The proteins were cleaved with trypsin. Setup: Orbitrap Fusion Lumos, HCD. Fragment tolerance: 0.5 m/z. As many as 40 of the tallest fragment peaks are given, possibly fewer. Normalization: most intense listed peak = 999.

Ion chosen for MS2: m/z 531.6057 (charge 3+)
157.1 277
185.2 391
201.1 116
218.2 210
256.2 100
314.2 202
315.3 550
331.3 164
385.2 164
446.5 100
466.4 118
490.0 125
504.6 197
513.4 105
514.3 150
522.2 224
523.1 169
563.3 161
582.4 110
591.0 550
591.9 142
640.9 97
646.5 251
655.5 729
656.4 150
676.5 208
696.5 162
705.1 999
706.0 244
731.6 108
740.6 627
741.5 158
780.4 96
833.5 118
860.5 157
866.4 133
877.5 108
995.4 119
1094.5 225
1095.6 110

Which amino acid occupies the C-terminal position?
Residue: lysine (K).

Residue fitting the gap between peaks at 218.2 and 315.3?
The gap amounts to 97.1; the matching residue is proline (P) at residue mass 97.1.

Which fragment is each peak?
705.1 -> y13 2+; 655.5 -> y12 2+; 740.6 -> y14 2+; 591.0 -> y11 2+; 315.3 -> y3; 185.2 -> b2; 157.1 -> a2; 646.5 -> y12-H2O 2+; 218.2 -> y2; 504.6 -> y9 2+; 385.2 -> a4; 201.1 -> y2-NH3; 731.6 -> y14-H2O 2+; 256.2 -> a3; 780.4 -> y7

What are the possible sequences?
{"LAVEGDLDHRGDPAK": "99%"}

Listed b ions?
b2.

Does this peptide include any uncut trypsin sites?
1, namely after R10.

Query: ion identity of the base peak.
The peak at m/z 705.1 comes from y13 2+, that is, the last 13 residues (VEGDLDHRGDPAK), charge 2+.